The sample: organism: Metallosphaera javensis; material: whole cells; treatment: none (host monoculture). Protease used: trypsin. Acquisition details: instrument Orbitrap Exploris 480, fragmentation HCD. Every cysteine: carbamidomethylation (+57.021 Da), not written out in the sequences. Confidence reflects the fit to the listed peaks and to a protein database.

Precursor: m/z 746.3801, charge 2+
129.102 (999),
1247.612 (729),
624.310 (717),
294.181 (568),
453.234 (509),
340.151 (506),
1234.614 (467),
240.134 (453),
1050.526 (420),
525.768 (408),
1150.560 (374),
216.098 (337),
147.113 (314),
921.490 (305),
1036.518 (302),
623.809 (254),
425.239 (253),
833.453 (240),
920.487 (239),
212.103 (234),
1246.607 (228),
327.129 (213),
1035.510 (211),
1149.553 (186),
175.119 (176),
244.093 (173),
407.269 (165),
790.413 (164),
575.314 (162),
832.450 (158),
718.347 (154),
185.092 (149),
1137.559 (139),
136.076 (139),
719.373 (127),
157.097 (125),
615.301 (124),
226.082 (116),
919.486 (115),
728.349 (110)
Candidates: {"EKPSPYAAMLAAN[+0.9840]K": 0.80, "none of these": 0.20}
Precursor neutral mass: 1490.746 Da
Ions assigned:
m/z 129.102: y1-H2O
m/z 1234.614: y12
m/z 240.134: b2-H2O
m/z 1050.526: y10
m/z 525.768: y10^2+
m/z 147.113: y1
m/z 790.413: y8
m/z 1137.559: y11
m/z 136.076: imm(Y)
m/z 719.373: y7